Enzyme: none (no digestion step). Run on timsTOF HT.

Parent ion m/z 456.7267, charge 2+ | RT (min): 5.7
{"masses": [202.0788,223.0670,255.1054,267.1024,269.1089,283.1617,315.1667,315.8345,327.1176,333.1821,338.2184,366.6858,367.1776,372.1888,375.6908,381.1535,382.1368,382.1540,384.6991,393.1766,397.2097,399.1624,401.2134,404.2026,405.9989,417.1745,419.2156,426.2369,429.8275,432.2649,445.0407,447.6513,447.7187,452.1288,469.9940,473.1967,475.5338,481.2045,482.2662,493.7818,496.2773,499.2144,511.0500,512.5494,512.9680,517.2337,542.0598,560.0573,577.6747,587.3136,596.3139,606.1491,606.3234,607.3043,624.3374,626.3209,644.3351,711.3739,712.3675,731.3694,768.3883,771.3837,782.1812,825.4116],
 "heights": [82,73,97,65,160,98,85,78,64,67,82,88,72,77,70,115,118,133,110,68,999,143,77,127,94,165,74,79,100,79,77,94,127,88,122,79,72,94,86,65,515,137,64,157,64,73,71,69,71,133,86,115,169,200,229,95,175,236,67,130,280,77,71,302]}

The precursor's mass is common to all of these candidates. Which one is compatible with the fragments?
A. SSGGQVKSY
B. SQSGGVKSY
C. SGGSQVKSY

SGGSQVKSY, option C.

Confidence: 99%
Ions assigned:
269.1089: y2
397.2097: y3
496.2773: y4
624.3374: y5
711.3739: y6
768.3883: y7
384.6991: y7++
825.4116: y8
202.0788: b3
417.1745: b5
644.3351: b7
731.3694: b8
606.3234: y5-H2O
607.3043: y5-NH3
375.6908: y7-H2O++
404.2026: y8-H2O++
399.1624: b5-H2O
499.2144: b6-NH3
626.3209: b7-H2O
447.7187: precursor-H2O++
315.1667: int SQV
372.1888: int GSQV